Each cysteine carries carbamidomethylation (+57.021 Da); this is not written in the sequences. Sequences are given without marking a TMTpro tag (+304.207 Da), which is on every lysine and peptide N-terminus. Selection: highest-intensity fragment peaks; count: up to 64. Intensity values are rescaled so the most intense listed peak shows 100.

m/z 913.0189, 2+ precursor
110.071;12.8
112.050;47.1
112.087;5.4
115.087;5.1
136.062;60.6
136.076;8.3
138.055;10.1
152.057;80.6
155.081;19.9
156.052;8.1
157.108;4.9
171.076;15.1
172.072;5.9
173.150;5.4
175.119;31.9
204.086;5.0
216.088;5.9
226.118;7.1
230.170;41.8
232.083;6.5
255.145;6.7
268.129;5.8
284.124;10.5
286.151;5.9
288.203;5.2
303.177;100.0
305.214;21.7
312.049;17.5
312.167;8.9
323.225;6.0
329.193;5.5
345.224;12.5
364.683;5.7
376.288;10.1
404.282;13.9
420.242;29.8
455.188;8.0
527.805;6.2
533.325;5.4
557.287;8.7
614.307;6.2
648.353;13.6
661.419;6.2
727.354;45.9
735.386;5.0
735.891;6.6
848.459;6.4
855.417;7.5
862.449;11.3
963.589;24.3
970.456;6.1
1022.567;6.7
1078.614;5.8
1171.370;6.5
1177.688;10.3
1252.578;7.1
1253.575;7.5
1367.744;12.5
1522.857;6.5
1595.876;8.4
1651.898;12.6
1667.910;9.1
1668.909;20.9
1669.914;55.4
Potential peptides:
- VEDVDKLDQR - 0.99
Modifications: only the fixed ones
Chemical formula: C66[13C]14H135N17[15N]4O26
Monoisotopic mass: 1824.0238 Da
Precursor error: -0.3 ppm
Bonds covered: 7 of 9
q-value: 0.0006
Protein match: Glycogen phosphorylase, muscle form (PYGM, P11217)
Protein's organism: Homo sapiens
Ion assignments:
110.071;12.8 ?
112.050;47.1 ?
112.087;5.4 immonium R-NH3
115.087;5.1 ?
136.062;60.6 ?
136.076;8.3 ?
138.055;10.1 ?
152.057;80.6 ?
155.081;19.9 ?
156.052;8.1 ?
157.108;4.9 y1-H2O
171.076;15.1 ?
172.072;5.9 ?
173.150;5.4 ?
175.119;31.9 y1
204.086;5.0 ?
216.088;5.9 ?
226.118;7.1 ?
230.170;41.8 ?
232.083;6.5 ?
255.145;6.7 ?
268.129;5.8 ?
284.124;10.5 ?
286.151;5.9 y2-NH3
288.203;5.2 ?
303.177;100.0 y2
305.214;21.7 cleaved tag
312.049;17.5 ?
312.167;8.9 ?
323.225;6.0 ?
329.193;5.5 ?
345.224;12.5 ?
364.683;5.7 ?
376.288;10.1 a1
404.282;13.9 b1
420.242;29.8 ?
455.188;8.0 ?
527.805;6.2 ?
533.325;5.4 b2
557.287;8.7 ?
614.307;6.2 ?
648.353;13.6 b3
661.419;6.2 internal DKL
727.354;45.9 ?
735.386;5.0 ?
735.891;6.6 ?
848.459;6.4 ?
855.417;7.5 ?
862.449;11.3 b5
963.589;24.3 y5
970.456;6.1 ?
1022.567;6.7 ?
1078.614;5.8 y6
1171.370;6.5 ?
1177.688;10.3 y7
1252.578;7.1 ?
1253.575;7.5 ?
1367.744;12.5 ?
1522.857;6.5 b8
1595.876;8.4 ?
1651.898;12.6 ?
1667.910;9.1 ?
1668.909;20.9 ?
1669.914;55.4 ?

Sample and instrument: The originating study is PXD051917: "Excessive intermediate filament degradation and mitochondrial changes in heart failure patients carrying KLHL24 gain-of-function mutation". Derived from Homo sapiens. The sample was digested using trypsin. Measured on Orbitrap Exploris 480 (HCD).